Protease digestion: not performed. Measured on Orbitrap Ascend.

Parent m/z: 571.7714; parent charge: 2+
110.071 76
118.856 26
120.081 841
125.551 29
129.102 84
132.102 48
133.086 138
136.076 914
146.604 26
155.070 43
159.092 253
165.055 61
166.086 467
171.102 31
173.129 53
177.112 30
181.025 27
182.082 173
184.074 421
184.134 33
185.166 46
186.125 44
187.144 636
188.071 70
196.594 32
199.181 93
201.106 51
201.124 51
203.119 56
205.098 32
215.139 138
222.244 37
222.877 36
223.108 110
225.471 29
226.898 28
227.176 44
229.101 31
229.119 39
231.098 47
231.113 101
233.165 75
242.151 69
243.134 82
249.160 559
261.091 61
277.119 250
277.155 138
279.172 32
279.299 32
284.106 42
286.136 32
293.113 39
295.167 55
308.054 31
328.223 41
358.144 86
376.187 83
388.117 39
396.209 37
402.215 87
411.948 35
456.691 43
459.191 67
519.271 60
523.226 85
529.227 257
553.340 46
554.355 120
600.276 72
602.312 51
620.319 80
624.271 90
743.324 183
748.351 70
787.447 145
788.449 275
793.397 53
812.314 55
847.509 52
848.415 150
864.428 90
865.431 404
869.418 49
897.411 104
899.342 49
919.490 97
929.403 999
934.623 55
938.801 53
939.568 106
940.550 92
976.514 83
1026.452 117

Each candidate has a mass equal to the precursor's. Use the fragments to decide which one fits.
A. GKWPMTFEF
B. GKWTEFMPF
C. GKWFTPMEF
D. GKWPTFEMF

Option C. Count of matched b and y ions: 3 for A, 2 for B, 7 for C and 2 for D.

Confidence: 0.98
Fragment annotation: 166.09 [y1], 523.23 [y4], 624.27 [y5], 186.13 [b2], 519.27 [b4], 620.32 [b5], 848.42 [b7], 277.12 [y2-H2O], 602.31 [b5-H2O], 358.14 [internal PME], 459.19 [internal TPME], 120.08 [Imm-F], 159.09 [Imm-W]